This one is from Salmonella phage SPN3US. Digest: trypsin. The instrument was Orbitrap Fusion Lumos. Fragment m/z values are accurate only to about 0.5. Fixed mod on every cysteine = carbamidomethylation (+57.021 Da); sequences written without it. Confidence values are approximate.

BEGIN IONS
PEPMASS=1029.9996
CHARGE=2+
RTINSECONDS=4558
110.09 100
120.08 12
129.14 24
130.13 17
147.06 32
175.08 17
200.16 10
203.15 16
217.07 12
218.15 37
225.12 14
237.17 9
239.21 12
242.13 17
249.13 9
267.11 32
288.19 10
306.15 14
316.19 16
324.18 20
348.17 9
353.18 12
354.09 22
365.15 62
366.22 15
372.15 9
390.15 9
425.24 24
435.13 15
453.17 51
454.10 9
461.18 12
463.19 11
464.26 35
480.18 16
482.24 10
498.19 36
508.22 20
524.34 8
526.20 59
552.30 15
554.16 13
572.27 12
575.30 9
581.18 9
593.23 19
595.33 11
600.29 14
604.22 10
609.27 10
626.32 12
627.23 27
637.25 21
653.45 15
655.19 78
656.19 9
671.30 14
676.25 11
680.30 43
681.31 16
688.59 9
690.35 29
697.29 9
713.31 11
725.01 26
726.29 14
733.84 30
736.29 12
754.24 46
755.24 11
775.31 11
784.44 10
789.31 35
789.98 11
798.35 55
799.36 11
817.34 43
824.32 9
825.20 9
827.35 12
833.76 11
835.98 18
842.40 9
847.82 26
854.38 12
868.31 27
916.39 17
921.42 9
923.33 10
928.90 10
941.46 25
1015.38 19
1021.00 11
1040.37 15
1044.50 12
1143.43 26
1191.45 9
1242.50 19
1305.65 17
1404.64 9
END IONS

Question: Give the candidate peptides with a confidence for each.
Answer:
1. TTGEHEVNFQVHSEVFAK - 0.99

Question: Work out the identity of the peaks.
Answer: 147.06 y1; 218.15 y2; 365.15 y3; 464.26 y4; 593.23 y5; 680.30 y6; 817.34 y7; 916.39 y8; 1044.50 y9; 1191.45 y10; 1305.65 y11; 653.45 y11^2; 1404.64 y12; 835.98 y14^2; 928.90 y16^2; 203.15 b2; 526.20 b5; 655.19 b6; 754.24 b7; 868.31 b8; 1015.38 b9; 1143.43 b10; 1242.50 b11; 798.35 b14^2; 348.17 y3-NH3; 575.30 y5-H2O; 242.13 b3-H2O; 637.25 b6-H2O; 736.29 b7-H2O; 175.08 a2; 498.19 a5; 627.23 a6; 726.29 a7; 508.22 b5-H2O or b9^2; 1021.00 parent-H2O^2; 110.09 imm. H; 120.08 imm. F; 366.22 y3 M+1; 656.19 b6 M+1; 681.31 y6 M+1; 755.24 b7 M+1

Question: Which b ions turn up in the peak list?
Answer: b2, b5, b6, b7, b8, b9, b10, b11 and b14.

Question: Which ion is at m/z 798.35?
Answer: m/z 798.35, ion b14^2, the first 14 residues (TTGEHEVNFQVHSE), charge 2+.